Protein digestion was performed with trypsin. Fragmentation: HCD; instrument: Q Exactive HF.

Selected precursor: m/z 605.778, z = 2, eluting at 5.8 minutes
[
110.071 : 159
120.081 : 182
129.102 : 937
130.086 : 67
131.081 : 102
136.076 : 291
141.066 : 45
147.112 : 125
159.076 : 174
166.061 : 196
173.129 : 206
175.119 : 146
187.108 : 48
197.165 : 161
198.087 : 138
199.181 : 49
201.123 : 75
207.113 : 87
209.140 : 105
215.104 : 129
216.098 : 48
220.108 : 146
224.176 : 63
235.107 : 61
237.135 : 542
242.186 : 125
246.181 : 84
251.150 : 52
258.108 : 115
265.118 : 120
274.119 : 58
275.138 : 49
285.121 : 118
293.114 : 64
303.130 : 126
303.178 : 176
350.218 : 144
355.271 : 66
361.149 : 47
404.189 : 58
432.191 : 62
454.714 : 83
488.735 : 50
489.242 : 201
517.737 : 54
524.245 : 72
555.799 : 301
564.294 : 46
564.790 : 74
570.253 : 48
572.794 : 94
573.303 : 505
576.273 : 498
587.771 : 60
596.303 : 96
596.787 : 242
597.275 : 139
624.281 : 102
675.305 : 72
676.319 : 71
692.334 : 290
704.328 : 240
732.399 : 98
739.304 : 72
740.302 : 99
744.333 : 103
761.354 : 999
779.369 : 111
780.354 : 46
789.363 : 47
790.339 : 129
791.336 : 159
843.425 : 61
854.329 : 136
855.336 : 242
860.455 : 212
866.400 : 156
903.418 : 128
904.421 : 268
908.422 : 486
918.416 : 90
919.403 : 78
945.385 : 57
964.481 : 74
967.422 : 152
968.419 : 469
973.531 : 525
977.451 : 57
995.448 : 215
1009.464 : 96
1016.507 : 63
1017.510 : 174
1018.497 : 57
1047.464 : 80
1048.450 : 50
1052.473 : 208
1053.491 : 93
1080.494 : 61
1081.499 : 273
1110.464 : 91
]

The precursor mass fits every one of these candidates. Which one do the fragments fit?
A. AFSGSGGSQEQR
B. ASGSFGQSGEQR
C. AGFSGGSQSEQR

B. The matched b and y ions number 5 for A, 14 for B and 3 for C.

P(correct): 99%
Assignments:
120.08	Imm-F
131.08	a2
141.07	b2-H2O
159.08	b2
175.12	y1
198.09	b3-H2O
216.10	b3
285.12	b4-H2O
303.13	b4
303.18	y2
432.19	b5-H2O
454.71	y8++
489.24	y4
517.74	y10-H2O++
570.25	y11++
576.27	y5
704.33	y6
744.33	y7-NH3
761.35	y7
908.42	y8
977.45	y9-H2O
995.45	y9
1052.47	y10
Probable second peptide in the scan: KLIDDTNM(ox)SR, 2+, precursor 604.80. Ions: b2 242.19, b3 355.27, y5 624.28, y6 739.30, y7 854.33, y9 1080.49